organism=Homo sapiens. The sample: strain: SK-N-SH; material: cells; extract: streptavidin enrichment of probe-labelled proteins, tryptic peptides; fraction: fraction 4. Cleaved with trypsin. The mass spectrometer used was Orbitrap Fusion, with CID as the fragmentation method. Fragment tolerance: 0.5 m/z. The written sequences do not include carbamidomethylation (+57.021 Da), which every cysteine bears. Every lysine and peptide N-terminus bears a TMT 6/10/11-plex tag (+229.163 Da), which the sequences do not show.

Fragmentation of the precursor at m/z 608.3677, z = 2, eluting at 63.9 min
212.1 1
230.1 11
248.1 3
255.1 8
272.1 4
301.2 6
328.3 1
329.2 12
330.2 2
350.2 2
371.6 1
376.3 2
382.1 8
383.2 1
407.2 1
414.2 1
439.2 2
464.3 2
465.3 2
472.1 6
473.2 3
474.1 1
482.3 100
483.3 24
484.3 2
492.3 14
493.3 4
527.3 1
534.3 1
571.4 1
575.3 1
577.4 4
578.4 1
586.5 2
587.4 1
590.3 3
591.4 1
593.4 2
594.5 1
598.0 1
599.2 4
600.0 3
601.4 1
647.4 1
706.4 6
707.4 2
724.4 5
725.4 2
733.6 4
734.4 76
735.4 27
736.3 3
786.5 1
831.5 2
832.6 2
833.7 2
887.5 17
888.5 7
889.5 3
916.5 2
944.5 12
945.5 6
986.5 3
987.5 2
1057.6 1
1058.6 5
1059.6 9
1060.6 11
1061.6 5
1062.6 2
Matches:
  VYLEPLPR (99%)
Mods: only the fixed ones
Chemical formula: C55[13C]4H95N12[15N]O14
Theoretical neutral mass: 1214.7226 Da
Backbone bonds with an ion: 5 of 7
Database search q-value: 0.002
Protein match: Alpha-2-macroglobulin (A2M, Q7SIH1)
Specificity: one end was not made by the enzyme
Residues the ladder does not order: L3-E4, P7-R8
Fragment matches: y2-NH3 at 255.1, y2 at 272.1, a1 at 301.2, b1 at 329.2, y4 at 482.3, y4 iso1 at 483.3, b2 at 492.3, b2 iso1 at 493.3, a3 at 577.4, y5-H2O at 593.4, y6 at 724.4, y6 iso1 at 725.4, b4 at 734.4, b4 iso1 at 735.4, b5 at 831.5, y7 at 887.5, y7 iso1 at 888.5, b6 at 944.5, b6 iso1 at 945.5